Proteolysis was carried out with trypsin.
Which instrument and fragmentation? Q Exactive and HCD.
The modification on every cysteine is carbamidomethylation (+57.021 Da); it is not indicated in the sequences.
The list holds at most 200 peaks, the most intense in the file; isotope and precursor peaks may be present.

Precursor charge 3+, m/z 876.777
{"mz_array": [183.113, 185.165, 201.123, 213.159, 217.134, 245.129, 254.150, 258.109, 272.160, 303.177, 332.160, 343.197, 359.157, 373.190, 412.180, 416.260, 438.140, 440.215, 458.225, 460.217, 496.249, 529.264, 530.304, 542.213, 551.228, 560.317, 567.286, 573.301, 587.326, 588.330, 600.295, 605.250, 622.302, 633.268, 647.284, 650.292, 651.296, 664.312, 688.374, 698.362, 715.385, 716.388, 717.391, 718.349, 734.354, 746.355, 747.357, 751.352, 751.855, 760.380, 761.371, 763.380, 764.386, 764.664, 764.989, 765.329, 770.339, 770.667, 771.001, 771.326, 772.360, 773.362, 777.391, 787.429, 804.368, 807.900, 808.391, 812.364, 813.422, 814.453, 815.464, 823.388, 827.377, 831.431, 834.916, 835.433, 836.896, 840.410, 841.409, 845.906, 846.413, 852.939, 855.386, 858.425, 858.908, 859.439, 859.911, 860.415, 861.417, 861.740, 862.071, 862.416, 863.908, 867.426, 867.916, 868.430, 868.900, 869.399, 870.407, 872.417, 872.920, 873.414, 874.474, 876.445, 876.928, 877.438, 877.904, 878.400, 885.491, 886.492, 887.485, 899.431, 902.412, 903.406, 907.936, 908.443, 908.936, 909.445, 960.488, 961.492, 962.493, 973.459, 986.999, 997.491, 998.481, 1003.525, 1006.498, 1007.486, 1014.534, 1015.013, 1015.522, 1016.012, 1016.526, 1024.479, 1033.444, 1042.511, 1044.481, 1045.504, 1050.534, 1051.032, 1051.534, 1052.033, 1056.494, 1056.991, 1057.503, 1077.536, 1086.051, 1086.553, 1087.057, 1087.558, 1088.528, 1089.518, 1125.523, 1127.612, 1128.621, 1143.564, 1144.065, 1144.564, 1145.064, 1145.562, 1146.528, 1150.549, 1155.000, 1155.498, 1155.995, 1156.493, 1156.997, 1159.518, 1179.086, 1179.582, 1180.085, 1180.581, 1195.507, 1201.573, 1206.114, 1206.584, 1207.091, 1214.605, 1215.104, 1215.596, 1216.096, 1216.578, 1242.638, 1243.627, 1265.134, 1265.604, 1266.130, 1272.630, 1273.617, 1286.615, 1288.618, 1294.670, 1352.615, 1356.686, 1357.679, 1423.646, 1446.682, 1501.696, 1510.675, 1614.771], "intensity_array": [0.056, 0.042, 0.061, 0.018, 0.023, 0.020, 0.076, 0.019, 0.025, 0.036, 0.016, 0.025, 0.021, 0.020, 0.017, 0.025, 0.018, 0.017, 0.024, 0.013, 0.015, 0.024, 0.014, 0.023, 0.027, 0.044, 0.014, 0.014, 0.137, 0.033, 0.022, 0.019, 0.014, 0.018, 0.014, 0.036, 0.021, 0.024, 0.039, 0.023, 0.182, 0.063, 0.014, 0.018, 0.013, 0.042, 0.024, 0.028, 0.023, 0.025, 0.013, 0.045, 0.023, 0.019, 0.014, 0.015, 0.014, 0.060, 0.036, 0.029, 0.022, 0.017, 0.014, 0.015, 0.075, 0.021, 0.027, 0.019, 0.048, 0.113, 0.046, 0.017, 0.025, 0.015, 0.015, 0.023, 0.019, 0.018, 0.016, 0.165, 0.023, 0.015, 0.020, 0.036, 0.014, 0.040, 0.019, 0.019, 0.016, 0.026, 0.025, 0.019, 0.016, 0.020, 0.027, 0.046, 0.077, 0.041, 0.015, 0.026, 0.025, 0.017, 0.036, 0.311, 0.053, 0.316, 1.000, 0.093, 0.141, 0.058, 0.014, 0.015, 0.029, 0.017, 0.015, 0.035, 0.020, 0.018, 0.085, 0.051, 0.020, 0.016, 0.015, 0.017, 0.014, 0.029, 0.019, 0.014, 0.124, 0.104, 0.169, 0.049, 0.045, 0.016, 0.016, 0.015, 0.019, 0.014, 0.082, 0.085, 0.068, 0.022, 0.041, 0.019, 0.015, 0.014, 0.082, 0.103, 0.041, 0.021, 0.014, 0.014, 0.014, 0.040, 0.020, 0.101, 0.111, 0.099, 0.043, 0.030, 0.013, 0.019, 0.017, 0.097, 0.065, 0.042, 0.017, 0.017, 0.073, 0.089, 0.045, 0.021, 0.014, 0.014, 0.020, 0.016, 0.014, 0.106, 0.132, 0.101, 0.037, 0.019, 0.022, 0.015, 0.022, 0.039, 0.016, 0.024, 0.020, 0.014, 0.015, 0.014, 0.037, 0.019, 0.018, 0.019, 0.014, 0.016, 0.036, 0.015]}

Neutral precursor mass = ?
Using (m/z − 1.00728) × 3, the mass is 2627.309 Da.

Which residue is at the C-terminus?
R = arginine.

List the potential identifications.
VTAADAAGRFPSQNDLEAVQGNIQR (secure)

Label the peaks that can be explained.
b(2)-H2O: 183.11
b(2): 201.12
int FP-CO: 217.13
int FP: 245.13
b(3)-H2O: 254.15
int AAD: 258.11
b(3): 272.16
y(2): 303.18
int FPS: 332.16
b(4): 343.20
int TAAD: 359.16
y(3): 416.26
b(5)-H2O: 440.22
b(5): 458.23
int FPSQ: 460.22
b(6): 529.26
y(4): 530.30
y(5): 587.33
y(5) M+1: 588.33
b(7): 600.30
y(6)-NH3: 698.36
y(6): 715.39
y(6) M+1: 716.39
y(6) M+2: 717.39
y(13)-NH3²⁺: 734.35
b(15)²⁺: 751.35
b(15)²⁺ M+1: 751.86
y(14)-H2O²⁺: 777.39
b(16)²⁺: 807.90
b(9): 813.42
y(7): 814.45
y(15)²⁺: 834.92
b(17)-NH3²⁺: 863.91
b(17)²⁺: 872.42
b(17)²⁺ M+1: 872.92
y(8): 885.49
y(8) M+1: 886.49
b(18)-NH3²⁺: 899.43
b(18)²⁺: 907.94
y(16)²⁺: 908.44
b(10): 960.49
b(10) M+1: 961.49
b(10) M+2: 962.49
y(18)-NH3²⁺: 1006.50
y(9): 1014.53
y(18)²⁺: 1015.01
y(18)²⁺ M+1: 1015.52
y(19)²⁺: 1050.53
y(19)²⁺ M+1: 1051.03
y(19)²⁺ M+2: 1051.53
y(19)²⁺ M+3: 1052.03
y(20)-NH3²⁺: 1077.54
y(20)²⁺: 1086.05
y(20)²⁺ M+1: 1086.55
y(20)²⁺ M+2: 1087.06
y(20)²⁺ M+3: 1087.56
y(10): 1127.61
y(10) M+1: 1128.62
y(21)²⁺: 1143.56
y(21)²⁺ M+1: 1144.07
y(21)²⁺ M+2: 1144.56
y(21)²⁺ M+3: 1145.06
y(22)²⁺: 1179.09
y(22)²⁺ M+1: 1179.58
y(22)²⁺ M+2: 1180.09
y(22)²⁺ M+3: 1180.58
y(23)²⁺: 1214.61
y(23)²⁺ M+1: 1215.10
y(23)²⁺ M+2: 1215.60
y(23)²⁺ M+3: 1216.10
y(11): 1242.64
y(24)²⁺: 1265.13
b(13): 1272.63
y(12): 1356.69
y(12) M+1: 1357.68
b(15): 1501.70
b(16): 1614.77

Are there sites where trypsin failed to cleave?
1, C-terminal to R9.

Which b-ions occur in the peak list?
b2, b3, b4, b5, b6, b7, b9, b10, b13, b15, b16, b17 and b18.

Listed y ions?
y2, y3, y4, y5, y6, y7, y8, y9, y10, y11, y12, y15, y16, y18, y19, y20, y21, y22, y23 and y24.